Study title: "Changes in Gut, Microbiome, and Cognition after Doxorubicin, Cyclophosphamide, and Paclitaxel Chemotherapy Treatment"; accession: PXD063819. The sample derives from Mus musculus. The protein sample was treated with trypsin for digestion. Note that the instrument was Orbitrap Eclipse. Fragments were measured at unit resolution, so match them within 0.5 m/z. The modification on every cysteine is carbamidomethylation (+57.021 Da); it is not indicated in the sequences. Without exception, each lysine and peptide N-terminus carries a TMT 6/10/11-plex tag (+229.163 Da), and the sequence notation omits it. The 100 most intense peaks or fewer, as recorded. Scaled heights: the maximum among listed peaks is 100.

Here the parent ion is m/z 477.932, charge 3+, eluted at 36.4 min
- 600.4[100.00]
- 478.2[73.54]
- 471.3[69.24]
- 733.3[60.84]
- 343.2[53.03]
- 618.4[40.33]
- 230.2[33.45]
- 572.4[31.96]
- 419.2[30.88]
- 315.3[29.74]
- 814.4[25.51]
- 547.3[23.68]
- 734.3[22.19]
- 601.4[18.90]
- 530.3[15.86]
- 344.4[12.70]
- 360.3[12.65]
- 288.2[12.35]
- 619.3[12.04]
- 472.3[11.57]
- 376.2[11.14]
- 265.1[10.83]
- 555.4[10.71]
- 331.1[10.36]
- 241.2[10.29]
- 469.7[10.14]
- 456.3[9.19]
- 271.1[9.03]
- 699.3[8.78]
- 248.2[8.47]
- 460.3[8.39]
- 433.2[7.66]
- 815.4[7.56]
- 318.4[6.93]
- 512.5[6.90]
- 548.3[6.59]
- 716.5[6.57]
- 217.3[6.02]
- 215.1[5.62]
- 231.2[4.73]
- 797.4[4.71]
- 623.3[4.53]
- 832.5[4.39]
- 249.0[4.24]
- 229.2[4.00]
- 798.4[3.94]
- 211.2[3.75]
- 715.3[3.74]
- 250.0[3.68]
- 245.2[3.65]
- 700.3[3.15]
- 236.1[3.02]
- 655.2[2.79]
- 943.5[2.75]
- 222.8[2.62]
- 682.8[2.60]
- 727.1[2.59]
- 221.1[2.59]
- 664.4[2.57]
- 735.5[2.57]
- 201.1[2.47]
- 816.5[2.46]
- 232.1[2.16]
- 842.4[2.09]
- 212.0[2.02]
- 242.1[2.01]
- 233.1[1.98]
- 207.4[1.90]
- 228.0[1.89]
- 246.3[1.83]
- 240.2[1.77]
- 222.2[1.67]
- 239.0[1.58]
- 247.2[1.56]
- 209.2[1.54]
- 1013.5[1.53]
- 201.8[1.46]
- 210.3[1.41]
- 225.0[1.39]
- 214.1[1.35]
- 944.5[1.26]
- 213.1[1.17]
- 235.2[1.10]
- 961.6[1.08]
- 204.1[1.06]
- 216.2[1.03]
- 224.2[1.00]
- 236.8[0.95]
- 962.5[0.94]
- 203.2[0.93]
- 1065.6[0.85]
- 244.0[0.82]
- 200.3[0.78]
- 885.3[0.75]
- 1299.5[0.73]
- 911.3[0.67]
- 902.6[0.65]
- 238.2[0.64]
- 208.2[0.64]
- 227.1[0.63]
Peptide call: IQEVDAQMLR
P(correct): 99%
Formula: C58[13C]4H107N16[15N]O19S; Backbone bonds with an ion: 8 of 9; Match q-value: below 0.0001; Measured neutral mass: 1430.774 Da
Fragment assignments:
  288.2 y2
  419.2 y3
  547.3 y4
  618.4 y5
  733.3 y6
  832.5 y7
  343.2 b1
  471.3 b2
  600.4 b3
  699.3 b4
  530.3 y4-NH3
  943.5 y8-H2O
  315.3 a1
  572.4 a3
  814.4 b5 or y7-H2O
  472.3 b2 M+1
  548.3 y4 M+1
  601.4 b3 M+1
  619.3 y5 M+1
  700.3 b4 M+1
  734.3 y6 M+1
  944.5 y8-H2O M+1